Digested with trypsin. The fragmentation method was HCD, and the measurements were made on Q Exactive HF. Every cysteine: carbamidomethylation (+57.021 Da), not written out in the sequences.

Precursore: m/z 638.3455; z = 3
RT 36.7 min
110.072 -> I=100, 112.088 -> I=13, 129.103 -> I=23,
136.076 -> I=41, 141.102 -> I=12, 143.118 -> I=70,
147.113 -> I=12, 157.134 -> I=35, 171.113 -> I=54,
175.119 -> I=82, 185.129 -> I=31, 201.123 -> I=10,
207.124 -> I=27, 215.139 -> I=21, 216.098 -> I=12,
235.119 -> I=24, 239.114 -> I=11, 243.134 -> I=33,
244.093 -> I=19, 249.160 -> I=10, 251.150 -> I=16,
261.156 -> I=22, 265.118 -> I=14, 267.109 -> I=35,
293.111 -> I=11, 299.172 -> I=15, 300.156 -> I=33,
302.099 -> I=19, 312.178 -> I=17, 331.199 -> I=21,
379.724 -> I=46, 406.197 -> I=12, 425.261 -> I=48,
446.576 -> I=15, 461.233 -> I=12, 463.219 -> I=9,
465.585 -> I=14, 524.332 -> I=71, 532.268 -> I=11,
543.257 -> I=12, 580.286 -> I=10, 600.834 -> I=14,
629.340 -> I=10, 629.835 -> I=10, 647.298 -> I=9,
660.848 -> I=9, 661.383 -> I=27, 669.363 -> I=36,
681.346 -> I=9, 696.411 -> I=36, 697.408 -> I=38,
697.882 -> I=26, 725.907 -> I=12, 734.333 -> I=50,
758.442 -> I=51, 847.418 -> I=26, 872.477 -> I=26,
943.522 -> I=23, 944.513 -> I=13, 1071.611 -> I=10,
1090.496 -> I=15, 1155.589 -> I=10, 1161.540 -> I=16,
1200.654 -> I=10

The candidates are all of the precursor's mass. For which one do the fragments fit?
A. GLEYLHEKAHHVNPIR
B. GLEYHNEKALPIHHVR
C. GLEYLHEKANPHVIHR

Choice C, GLEYLHEKANPHVIHR. Count of matched b and y ions: 11 for A, 10 for B and 19 for C.

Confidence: 99%
Annotated peaks:
immonium H 110.07
y(1)+ 175.12
y(4)+ 524.33
a(2)+ 143.12
b(2)+ 171.11
y(6)+ 758.44
y(3)+ 425.26
y(6)++ 379.72
immonium Y 136.08
y(11)++ 669.36
internal-HE 267.11
internal-LE 243.13
b(3)+ 300.16
y(5)+ 661.38
internal-PH-CO 207.12
y(7)+ 872.48
internal-PH 235.12
y(8)+ 943.52
internal-LE-CO 215.14
y(5)++ 331.20
y(2)+ 312.18
internal-LH 251.15
internal-EY-CO 265.12
y(10)++ 600.83
immonium R-NH3 112.09
y(12)++ 725.91
internal-EYLH 543.26
internal-LEY 406.20
internal-HE-CO 239.11
internal-EY 293.11
y(9)+ 1071.61
y(10)+ 1200.65
b(10)+ 1155.59
y(11)-NH3++ 660.85
b(4)+ 463.22